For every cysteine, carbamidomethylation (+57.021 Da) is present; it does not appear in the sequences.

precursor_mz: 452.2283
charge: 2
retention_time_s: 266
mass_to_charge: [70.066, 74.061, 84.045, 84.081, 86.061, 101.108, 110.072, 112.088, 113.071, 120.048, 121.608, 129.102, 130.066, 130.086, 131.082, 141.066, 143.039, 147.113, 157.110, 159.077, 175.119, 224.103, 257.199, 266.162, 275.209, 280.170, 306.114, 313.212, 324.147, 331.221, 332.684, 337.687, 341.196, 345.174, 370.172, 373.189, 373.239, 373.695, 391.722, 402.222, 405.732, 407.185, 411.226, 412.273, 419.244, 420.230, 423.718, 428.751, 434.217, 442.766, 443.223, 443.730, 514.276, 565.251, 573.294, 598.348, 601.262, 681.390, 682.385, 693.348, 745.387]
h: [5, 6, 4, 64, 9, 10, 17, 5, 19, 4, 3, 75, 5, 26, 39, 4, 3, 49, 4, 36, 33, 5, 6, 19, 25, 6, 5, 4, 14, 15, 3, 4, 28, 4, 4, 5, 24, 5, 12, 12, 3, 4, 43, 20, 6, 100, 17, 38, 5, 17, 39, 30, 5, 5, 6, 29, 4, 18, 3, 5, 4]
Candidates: {"GTM(ox)WHKK": "firm, 99%"}
Calculated monoisotopic mass: 902.4433 Da; Bond coverage: 6 of 6; Precursor neutral mass: 902.442 Da
Matched peaks:
ion	m/z
imm. T	74.06
imm. K-NH3	84.08
imm. K	101.11
imm. H	110.07
y1-H2O+	129.10
y1-NH3+	130.09
a2+	131.08
b2-H2O+	141.07
y1+	147.11
b2+	159.08
y2-H2O+	257.20
y2+	275.21
b3+	306.11
y5-CH4SO++	341.20
b6-H2O++	370.17
y5++	373.19
y6-CH4SO++	391.72
y3+	412.27
p-CH4SO++	420.23
y6++	423.72
p-H2O++	443.22
b5-CH4SO+	565.25
y4+	598.35
y5-CH4SO+	681.39
b6-CH4SO+	693.35
y5+	745.39

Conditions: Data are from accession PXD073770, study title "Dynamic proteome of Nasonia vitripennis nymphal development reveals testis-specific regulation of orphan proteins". The origin of the sample is Nasonia vitripennis. The protease here was trypsin. The instrument used was Q Exactive HF.